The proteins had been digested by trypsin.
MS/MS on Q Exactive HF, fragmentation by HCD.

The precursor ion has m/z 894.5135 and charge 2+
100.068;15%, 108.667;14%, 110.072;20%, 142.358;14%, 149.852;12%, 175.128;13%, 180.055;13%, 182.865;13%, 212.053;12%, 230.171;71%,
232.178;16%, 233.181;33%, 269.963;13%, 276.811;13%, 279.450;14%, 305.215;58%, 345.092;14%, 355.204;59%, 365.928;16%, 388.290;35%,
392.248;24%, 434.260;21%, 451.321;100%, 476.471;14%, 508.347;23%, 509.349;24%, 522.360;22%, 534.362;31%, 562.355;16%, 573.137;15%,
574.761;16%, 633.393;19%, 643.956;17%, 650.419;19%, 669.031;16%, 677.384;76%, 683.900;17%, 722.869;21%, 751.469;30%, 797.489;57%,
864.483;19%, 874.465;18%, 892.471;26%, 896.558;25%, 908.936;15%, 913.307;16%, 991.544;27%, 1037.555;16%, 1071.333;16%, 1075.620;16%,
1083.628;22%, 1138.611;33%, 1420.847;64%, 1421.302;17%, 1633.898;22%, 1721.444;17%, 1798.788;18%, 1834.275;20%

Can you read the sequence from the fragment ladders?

For precursor m/z 894.5135 and charge 2+: neutral mass 1787.012 Da.

We read the y series from the C-terminus, starting from water plus a proton (19.018):
y1 451.321: +432.303 = K(+304.21)
y2 522.360: +71.039 = A
y3 650.419: +128.059 = Q
y4 797.489: +147.070 = F
y5 896.558: +99.069 = V
The last y ion falls 891.46 short of MH+, which corresponds to an unassigned stretch

From a start of one proton (1.007), the b ions read from the N-terminal end:
b1 392.248: +391.241 = S with the terminal +304.21
b3 562.355: +170.107 = a gap that may be A + V, or G + L/I (this step gives no order)
b4 677.384: +115.029 = D
b6 892.471: +215.087 = a gap that may be N + T, or Q + S (this step gives no order)
b7 991.544: +99.073 = V
b8 1138.611: +147.067 = F
Last b ion to whole peptide (MH+, less water): 631.40 = an unassigned stretch

Reading, N- to C-terminus: (tmtpro)-S{170.107}D{215.087}VFQAK(tmtpro) (unresolved stretches are given as masses).

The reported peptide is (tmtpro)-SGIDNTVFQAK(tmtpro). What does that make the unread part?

GI weighs 170.106, for the gap of 170.107.
NT weighs 215.091, for the gap of 215.087.
The whole peptide comes to 1787.007 Da, against 1787.012 measured.

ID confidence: 99%
Assigned peaks:
305.215,whole tag
392.248,b1
451.321,y1
522.360,y2
534.362,a3
562.355,b3
633.393,y3-NH3
650.419,y3
677.384,b4
797.489,y4
864.483,a6
874.465,b6-H2O
892.471,b6
896.558,y5
991.544,b7
1138.611,b8